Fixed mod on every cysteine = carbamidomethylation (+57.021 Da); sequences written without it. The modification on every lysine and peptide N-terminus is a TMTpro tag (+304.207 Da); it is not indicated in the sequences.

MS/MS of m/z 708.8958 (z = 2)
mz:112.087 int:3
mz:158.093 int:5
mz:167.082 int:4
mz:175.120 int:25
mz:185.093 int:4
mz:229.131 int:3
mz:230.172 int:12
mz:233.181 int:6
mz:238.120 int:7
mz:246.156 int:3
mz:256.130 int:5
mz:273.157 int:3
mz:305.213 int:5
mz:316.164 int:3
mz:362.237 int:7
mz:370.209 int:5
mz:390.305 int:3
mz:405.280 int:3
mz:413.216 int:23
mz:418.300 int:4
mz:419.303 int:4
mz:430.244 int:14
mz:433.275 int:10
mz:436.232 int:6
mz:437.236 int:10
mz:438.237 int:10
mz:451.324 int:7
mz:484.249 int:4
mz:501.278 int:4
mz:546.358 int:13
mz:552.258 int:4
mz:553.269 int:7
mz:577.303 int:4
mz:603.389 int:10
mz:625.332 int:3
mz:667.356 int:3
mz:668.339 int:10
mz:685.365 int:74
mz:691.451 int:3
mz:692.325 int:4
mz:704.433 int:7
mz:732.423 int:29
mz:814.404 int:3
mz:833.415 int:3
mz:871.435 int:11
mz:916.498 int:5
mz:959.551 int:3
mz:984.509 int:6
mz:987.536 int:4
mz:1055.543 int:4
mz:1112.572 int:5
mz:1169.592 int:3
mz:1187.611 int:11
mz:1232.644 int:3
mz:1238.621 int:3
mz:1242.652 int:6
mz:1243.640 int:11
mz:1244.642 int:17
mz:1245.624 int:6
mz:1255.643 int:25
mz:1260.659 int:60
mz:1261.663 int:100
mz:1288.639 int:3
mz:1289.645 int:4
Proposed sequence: GALGEPSAPSAR (0.99)
Molecular formula: C54[13C]7H102N16[15N]2O20 | Theoretical neutral mass: 1415.7693 Da | Order taken from the database: P6-S7, P9-S10
Labelled peaks: 175.120 = y1; 246.156 = y2; 430.244 = y4; 501.278 = y5; 685.365 = y7; 814.404 = y8; 871.435 = y9; 984.509 = y10; 1055.543 = y11; 362.237 = b1; 433.275 = b2; 546.358 = b3; 603.389 = b4; 732.423 = b5; 916.498 = b7; 987.536 = b8; 1242.652 = b11; 158.093 = y1-NH3; 229.131 = y2-NH3; 316.164 = y3-NH3; 413.216 = y4-NH3; 484.249 = y5-NH3; 667.356 = y7-H2O; 668.339 = y7-NH3; 405.280 = a2; 704.433 = a5; 959.551 = a8; 167.082 = int PS-H2O; 185.093 = int PS; 238.120 = int PSA-H2O; 256.130 = int PSA; 112.087 = imm R-NH3; 305.213 = intact tag

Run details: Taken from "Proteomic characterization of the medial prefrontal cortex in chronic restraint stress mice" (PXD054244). Organism: Mus musculus. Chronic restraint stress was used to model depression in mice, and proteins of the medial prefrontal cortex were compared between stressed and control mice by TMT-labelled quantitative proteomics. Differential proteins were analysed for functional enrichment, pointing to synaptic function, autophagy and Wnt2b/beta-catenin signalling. Sample conditions: material: medial prefrontal cortex. Cleavage enzyme: trypsin. Instrument used: Orbitrap Fusion Lumos.